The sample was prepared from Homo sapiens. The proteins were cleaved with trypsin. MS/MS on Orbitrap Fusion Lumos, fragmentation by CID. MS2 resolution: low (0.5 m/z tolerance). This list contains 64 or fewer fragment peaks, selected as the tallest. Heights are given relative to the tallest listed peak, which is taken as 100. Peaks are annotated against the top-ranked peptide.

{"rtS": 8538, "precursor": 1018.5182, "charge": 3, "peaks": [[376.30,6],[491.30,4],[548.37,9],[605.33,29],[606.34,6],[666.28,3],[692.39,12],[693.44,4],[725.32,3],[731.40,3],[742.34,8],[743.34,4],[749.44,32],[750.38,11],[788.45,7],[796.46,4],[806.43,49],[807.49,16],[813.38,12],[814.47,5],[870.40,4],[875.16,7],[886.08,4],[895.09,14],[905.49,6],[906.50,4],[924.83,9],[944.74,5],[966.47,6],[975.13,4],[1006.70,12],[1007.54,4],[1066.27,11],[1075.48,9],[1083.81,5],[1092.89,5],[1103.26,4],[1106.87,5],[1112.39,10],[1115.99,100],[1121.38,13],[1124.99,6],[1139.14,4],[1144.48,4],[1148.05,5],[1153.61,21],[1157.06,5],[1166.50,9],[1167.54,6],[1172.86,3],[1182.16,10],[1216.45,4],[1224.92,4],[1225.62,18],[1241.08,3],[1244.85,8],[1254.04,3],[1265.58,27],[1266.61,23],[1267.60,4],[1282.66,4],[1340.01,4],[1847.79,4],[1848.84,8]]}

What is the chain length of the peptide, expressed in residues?
A total of 30 residues.

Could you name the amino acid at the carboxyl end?
That is lysine (K).

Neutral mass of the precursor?
Subtract 1.00728 from the m/z and multiply the result by 3: 3052.533 Da.

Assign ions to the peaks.
376.30 = y1+ | 491.30 = y2+ | 548.37 = y3+ | 605.33 = y4+ | 606.34 = y4+ isotope | 692.39 = y5+ | 693.44 = y5+ isotope | 725.32 = b7-NH3+ | 731.40 = y6-H2O+ | 742.34 = b7+ | 743.34 = b7+ isotope | 749.44 = y6+ | 750.38 = y6+ isotope | 788.45 = y7-H2O+ | 796.46 = b8-NH3+ | 806.43 = y7+ | 807.49 = y7+ isotope | 813.38 = b8+ | 814.47 = b8+ isotope | 870.40 = b9+ | 875.16 = b18++ | 886.08 = y17-H2O++ | 895.09 = y17++ | 905.49 = y8+ | 906.50 = y8+ isotope | 924.83 = b19++ | 944.74 = y18++ | 975.13 = b20++ | 1006.70 = y9+ | 1007.54 = y9+ isotope | 1066.27 = b22-H2O++ | 1075.48 = b22++ | 1112.39 = y22-H2O++ or y22-NH3++ | 1115.99 = b23-H2O++ | 1121.38 = y22++ | 1157.06 = y23++ | 1166.50 = b12+ | 1167.54 = b12+ isotope | 1244.85 = b27-H2O++ | 1265.58 = b13+ | 1266.61 = b13+ isotope | 1847.79 = b19+

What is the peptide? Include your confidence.
NGVVDAWAGPAQVPEEGAVTVTVGGSGGDK(+229.16)
How sure: 99%
Competing matches: none in contention

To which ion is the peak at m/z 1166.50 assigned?
It is b12+ at m/z 1166.50: the first 12 residues (NGVVDAWAGPAQ), charge 1+.

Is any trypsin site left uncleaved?
No missed cleavages.

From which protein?
Leukosialin (SPN, P16150), residues 297 to 326.

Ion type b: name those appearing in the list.
b7, b8, b9, b12, b13, b18, b19, b20 and b22.